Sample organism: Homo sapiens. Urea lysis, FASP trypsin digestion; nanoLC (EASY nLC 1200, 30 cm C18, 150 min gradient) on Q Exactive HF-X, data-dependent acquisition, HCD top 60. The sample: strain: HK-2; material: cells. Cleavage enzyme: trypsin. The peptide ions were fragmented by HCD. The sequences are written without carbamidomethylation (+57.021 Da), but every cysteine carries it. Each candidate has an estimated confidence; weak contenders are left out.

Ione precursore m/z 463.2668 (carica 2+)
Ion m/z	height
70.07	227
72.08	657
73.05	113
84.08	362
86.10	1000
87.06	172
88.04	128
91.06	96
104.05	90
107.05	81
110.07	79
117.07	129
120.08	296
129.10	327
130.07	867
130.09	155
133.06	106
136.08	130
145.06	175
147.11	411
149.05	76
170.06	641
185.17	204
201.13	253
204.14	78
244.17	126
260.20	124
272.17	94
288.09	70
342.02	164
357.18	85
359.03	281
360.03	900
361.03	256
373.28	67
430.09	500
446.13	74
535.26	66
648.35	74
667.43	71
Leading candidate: SGNFFLLK
Chance of being right: 85%
Molecular formula: C45H68N10O11
Calculated monoisotopic mass: 924.5069 Da
Precursor error: +13.1 ppm
Cleavages seen: 5 of 7
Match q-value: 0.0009
Protein match: Glutamyl-tRNA(Gln) amidotransferase subunit A, mitochondrial (QRSL1, Q9H0R6)
Position in protein: 379-386
Taxon: Homo sapiens
Residues the ladder does not order: S1-G2
Assigned peaks:
147.11,y(1)
260.20,y(2)
373.28,y(3)
667.43,y(5)
145.06,b(2)
129.10,y(1)-H2O
130.09,y(1)-NH3
117.07,a(2)
84.08,immonium K-NH3
86.10,immonium L/I
87.06,immonium N
120.08,immonium F